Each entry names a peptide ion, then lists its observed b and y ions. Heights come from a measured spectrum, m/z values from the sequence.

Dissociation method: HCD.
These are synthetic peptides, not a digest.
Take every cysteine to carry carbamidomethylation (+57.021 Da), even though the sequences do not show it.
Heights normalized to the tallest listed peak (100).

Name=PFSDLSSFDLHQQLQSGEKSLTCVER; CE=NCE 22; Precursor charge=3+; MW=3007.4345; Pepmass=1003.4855
Product m/z   Abundance  assignment
   1382.664          68       y24++
   1339.148          16       y23++
   1281.635          19       y22++
   1265.615          17         y11
   1225.092         100       y21++
   1181.576          61       y20++
   1138.060          29       y19++
   1073.016          19       b19++
   1064.526          49       y18++
   1008.969          20       b18++
   1007.013          67       y17++
    996.431          28          b9
    950.471          62       y16++
    881.941          31       y15++
    872.420          18       b15++
    864.424          20          y7
    817.912          16       y14++
    753.883          16       y13++
    697.341          16       y12++
    647.304          28          b6
    633.311          11       y11++
    561.285          12        y9++
    560.271          41          b5
    447.187          58          b4
    332.160          25          b3
    245.128          45          b2
    175.119          29          y1

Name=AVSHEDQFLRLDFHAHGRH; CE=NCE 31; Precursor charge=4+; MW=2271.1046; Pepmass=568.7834
Product m/z   Abundance  assignment
   1558.765           1         b13
   1411.696           1         b12
    939.461          18       y15++
    914.400           1          b8
    883.934           2       b15++
    874.940          11       y14++
    861.423           4          y7
    848.416           5       b14++
    817.427           6       y13++
    779.886          18       b13++
    767.332           3          b7
    753.397           3       y12++
    734.363           2      y18+++
    714.354           3          y6
    706.352          50      b18+++
    706.352          50       b12++
    701.340         100      y17+++
    679.863           2       y11++
    672.330          38      y16+++
    648.838           2       b11++
    639.273          11          b6
    626.643          58      y15+++
    623.321           3       y10++
    592.296           3       b10++
    589.625           3      b15+++
    583.629          13      y14+++
    577.295          38          y5
    565.946          10      b14+++
    545.287          25      y13+++
    524.246           6          b5
    506.258          51          y4
    502.601           1      y12+++
    488.728           2        y8++
    471.237           1      b12+++
    453.578           1      y11+++
    431.215          79        y7++
    395.204           6          b4
    395.200           6      b10+++
    369.199          40          y3
    357.681          15        y6++
    312.178           1          y2
    289.151          44        y5++
    258.145           7          b3
    253.633          35        y4++
    198.106           1        b4++
    185.103           4        y3++
    171.113          40          b2
    156.077          38          y1

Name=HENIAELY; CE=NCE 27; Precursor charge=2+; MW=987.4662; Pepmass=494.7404
Product m/z   Abundance  assignment
    807.400          29          b7
    694.315         100          b6
    608.329           1          y5
    565.273          24          b5
    494.236          25          b4
    424.208           1          y3
    404.203           1        b7++
    381.152           9          b3
    347.661           4        b6++
    295.165          25          y2
    283.140          13        b5++
    267.109           9          b2
    247.622           1        b4++
    182.081          75          y1